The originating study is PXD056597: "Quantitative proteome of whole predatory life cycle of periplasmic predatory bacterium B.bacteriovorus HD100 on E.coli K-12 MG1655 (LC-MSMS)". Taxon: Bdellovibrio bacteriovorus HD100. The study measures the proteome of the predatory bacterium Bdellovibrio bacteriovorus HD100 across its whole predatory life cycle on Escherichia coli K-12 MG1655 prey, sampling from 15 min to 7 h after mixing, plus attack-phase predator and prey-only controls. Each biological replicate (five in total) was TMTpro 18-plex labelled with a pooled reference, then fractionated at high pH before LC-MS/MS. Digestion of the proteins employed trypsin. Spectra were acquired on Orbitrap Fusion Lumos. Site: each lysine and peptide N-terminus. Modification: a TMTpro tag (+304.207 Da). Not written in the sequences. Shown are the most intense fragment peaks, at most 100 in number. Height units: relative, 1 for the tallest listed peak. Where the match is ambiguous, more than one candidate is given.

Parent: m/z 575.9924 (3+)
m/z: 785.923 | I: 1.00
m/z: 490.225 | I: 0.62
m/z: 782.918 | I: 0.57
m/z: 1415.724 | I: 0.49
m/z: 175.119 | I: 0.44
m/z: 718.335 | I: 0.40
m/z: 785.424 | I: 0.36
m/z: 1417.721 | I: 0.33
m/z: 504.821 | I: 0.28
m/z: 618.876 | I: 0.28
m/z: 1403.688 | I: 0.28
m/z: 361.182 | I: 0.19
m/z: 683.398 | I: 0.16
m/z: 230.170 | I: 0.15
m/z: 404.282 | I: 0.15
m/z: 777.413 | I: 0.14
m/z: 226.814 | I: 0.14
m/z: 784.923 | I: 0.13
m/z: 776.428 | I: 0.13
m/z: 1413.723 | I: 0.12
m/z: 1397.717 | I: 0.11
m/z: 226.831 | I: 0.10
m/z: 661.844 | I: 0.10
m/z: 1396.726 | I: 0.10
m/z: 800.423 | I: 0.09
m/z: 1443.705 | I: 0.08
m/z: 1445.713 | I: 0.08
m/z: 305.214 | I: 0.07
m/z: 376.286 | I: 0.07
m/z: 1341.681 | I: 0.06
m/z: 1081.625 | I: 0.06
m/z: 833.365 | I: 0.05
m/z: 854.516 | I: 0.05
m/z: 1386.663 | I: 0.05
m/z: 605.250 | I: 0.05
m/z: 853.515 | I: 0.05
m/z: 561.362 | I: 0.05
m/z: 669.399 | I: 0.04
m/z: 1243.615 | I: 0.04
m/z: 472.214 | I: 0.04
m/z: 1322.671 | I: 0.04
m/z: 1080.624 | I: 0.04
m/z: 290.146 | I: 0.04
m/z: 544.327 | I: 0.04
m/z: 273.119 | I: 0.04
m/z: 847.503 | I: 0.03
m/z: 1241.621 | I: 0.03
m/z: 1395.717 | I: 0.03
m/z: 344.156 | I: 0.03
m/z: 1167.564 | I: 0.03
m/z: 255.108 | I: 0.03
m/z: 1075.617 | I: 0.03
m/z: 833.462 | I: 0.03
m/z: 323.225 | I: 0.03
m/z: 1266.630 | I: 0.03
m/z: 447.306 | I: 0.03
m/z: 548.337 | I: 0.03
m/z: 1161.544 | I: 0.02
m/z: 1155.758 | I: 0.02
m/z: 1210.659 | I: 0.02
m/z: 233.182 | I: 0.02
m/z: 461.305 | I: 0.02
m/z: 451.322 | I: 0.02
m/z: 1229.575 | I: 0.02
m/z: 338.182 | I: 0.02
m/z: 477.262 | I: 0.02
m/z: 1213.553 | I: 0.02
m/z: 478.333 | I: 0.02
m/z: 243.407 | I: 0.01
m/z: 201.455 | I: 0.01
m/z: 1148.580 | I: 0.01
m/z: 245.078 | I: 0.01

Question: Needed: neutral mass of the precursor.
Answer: Multiplying (m/z − 1.00728) by 3 gives a neutral mass of 1724.955 Da.

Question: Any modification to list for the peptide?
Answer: No, none to report.

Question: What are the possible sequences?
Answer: VGKDLDEADR
Confidence in the match: 0.99
Also possible: -

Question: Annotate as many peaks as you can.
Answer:
m/z 175.119: y1
m/z 290.146: y2
m/z 361.182: y3
m/z 490.225: y4
m/z 605.250: y5
m/z 718.335: y6
m/z 833.365: y7
m/z 661.844: y9(2+)
m/z 404.282: b1
m/z 461.305: b2
m/z 447.306: b3(2+)
m/z 504.821: b4(2+)
m/z 561.362: b5(2+)
m/z 618.876: b6(2+)
m/z 683.398: b7(2+)
m/z 776.428: b9(2+)
m/z 273.119: y2-NH3
m/z 344.156: y3-NH3
m/z 472.214: y4-H2O
m/z 376.286: a1
m/z 305.214: whole tag

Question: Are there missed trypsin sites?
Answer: Missed cleavages: 1; C-terminal to K3.

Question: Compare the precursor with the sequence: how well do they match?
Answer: The m/z calculates to 575.9924, so the error is 0.0 ppm.